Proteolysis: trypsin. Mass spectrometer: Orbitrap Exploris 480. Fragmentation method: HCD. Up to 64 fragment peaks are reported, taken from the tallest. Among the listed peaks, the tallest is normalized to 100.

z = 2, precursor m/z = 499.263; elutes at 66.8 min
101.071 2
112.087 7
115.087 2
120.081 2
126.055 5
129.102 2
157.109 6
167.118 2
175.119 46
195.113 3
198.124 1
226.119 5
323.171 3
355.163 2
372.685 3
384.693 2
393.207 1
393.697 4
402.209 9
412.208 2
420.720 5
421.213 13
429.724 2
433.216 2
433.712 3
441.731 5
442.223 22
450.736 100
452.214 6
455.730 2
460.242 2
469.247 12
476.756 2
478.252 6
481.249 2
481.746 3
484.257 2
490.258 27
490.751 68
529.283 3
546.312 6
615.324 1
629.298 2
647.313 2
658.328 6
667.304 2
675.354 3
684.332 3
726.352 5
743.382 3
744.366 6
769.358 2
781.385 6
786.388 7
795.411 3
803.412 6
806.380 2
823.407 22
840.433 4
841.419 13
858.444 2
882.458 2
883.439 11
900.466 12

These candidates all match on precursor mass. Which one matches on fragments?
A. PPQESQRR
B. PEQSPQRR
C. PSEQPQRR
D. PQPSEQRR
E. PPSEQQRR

A, which is PPQESQRR.

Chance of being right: 99%
Peak labels: y1 +R 175.12, y4 +SQR 546.31, y5 +E 675.35, y6 +Q 803.41, y6^2+ 402.21, y7 +P 900.47, y7^2+ 450.74, b2 +PP 195.11, b3 +Q 323.17, b4 +E 452.21, b6 +SQ 667.30, b7 +R 823.41, b7^2+ 412.21, y1-18 157.11, y4-17 529.28, y5-17 658.33, y6-17 786.39, y6-18^2+ 393.21, y6-17^2+ 393.70, y7-18 882.46, y7-17 883.44, y7-18^2+ 441.73, y7-17^2+ 442.22, b7-17 806.38, a2 167.12, a7 795.41, prec-18^2+ 490.26, prec-17^2+ 490.75, PQ-28 internal 198.12, PQ internal 226.12, PQE internal 355.16, PQESQR internal 726.35, Q immonium 101.07, R-17 immonium 112.09